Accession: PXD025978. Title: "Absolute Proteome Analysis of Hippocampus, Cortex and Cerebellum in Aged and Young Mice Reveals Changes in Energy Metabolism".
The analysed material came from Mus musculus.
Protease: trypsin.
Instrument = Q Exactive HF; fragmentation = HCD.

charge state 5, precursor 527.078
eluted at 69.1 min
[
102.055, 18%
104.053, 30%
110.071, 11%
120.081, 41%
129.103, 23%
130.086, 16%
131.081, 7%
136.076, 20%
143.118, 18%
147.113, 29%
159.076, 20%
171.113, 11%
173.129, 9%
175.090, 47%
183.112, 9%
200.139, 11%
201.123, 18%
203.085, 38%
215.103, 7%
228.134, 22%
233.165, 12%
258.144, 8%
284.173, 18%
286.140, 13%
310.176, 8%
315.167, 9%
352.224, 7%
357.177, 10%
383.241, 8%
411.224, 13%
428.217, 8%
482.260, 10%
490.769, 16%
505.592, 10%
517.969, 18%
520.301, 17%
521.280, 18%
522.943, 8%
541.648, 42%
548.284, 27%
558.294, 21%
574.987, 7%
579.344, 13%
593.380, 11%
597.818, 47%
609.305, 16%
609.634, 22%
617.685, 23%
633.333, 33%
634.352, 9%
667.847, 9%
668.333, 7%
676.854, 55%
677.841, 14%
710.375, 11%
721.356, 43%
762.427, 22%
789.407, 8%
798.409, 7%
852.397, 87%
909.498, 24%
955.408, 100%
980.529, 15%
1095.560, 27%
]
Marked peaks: [(147.113, "y1"), (482.260, "y4"), (710.375, "y6"), (129.103, "y1-H2O"), (130.086, "y1-NH3"), (200.139, "y2-H2O"), (201.123, "y2-NH3"), (633.333, "b11-NH3++"), (789.407, "b14-NH3++"), (102.055, "E immonium"), (110.071, "H immonium"), (120.081, "F immonium"), (136.076, "Y immonium")]
Possible identities:
#1 IHAREIFDSRGNPTVEVDLYTAK (confidence 60%)
#2 none of these (confidence 40%)
Measured neutral mass: 2630.354 Da
Probable second peptide in the scan: GGLSAVDAFEIHVHK (3+, m/z 527.28): b3 228.134, y2 284.173, b4 315.167, y3 383.241, y4 520.301, y6 762.427, y7 909.498, y8 980.529, y9 1095.560